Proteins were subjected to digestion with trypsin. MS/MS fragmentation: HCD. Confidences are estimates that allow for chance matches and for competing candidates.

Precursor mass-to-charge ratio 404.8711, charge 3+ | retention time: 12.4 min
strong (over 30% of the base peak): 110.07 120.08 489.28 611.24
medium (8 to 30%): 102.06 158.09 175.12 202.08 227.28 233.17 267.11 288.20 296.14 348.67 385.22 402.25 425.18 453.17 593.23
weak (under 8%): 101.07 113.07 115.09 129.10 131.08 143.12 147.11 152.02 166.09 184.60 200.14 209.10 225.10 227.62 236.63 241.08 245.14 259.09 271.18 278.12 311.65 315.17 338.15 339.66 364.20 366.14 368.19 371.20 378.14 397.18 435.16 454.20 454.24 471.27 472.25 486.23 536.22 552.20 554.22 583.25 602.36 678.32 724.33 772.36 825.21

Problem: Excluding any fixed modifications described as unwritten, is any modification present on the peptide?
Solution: The answer is no.

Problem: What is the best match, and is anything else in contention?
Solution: SAHEEGLSNLR, near certain

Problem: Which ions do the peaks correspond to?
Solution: 175.12 (y1), 288.20 (y2), 402.25 (y3), 489.28 (y4), 245.14 (y4(2+)), 602.36 (y5), 296.14 (b3), 425.18 (b4), 554.22 (b5), 611.24 (b6), 724.33 (b7), 158.09 (y1-17), 271.18 (y2-17), 385.22 (y3-17), 471.27 (y4-18), 472.25 (y4-17), 236.63 (y4-17(2+)), 278.12 (b3-18), 536.22 (b5-18), 593.23 (b6-18), 454.20 (b9-18(2+)), 131.08 (a2), 397.18 (a4), 583.25 (a6), 202.08 (internal SN), 209.10 (internal AH), 241.08 (internal EE-18), 259.09 (internal EE), 267.11 (internal HE), 315.17 (internal LSN), 338.15 (internal AHE), 453.17 (internal HEEG), 102.06 (E immonium), 110.07 (H immonium)

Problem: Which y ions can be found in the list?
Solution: y1, y2, y3, y4 and y5.

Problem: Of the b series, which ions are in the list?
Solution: b3, b4, b5, b6 and b7.

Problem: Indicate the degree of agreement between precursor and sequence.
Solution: Calc. m/z 404.8704, error +1.7 ppm.

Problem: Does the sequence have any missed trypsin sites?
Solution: There are none.